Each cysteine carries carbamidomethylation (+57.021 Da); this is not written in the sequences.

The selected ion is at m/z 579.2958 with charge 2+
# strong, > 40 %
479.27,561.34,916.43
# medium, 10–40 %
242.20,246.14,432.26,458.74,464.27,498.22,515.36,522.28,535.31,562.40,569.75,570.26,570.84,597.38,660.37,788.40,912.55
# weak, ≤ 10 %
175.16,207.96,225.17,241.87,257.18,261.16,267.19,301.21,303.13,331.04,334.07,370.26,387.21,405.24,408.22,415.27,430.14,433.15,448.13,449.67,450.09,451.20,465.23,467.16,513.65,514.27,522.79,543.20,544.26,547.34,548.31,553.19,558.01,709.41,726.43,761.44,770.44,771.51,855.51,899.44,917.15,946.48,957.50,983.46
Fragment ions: {"916.43": "y7", "561.34": "y4", "242.20": "b2", "788.40": "y6", "660.37": "y5", "570.26": "parent-H2O++", "432.26": "y3", "458.74": "y7++", "562.40": "y4 isotope", "597.38": "b5", "498.22": "b4", "899.44": "y7-NH3", "303.13": "y2", "225.17": "b2-NH3", "726.43": "b6", "522.79": "y8++", "983.46": "b8", "855.51": "b7", "544.26": "y4-NH3", "415.27": "y3-NH3", "370.26": "b3", "433.15": "y3 isotope", "175.16": "y1", "770.44": "y6-H2O", "543.20": "y4-H2O", "709.41": "b6-NH3"}
Proposed peptide: LQQQVEEQR
Certainty: 99%
Elemental formula: C47H80N16O18
Monoisotopic mass: 1156.5836 Da
Mass error: -5.7 ppm
Matched intensity: 58%
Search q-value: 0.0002
Protein: EF-hand domain-containing protein (AB1Y20_009891, A0AB34K5J3)
Stretches of unproven order: none

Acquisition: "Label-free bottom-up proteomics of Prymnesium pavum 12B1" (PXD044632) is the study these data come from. Derived from Prymnesium parvum. Sample details: strain: 12B1; material: lyophilized cell pellet; extract: tryptic peptides (urea/SDS lysate). Digestion enzyme: trypsin. Peptides were fragmented with CID and the spectra were recorded on Orbitrap Fusion. Fragment m/z values are accurate only to about 0.5.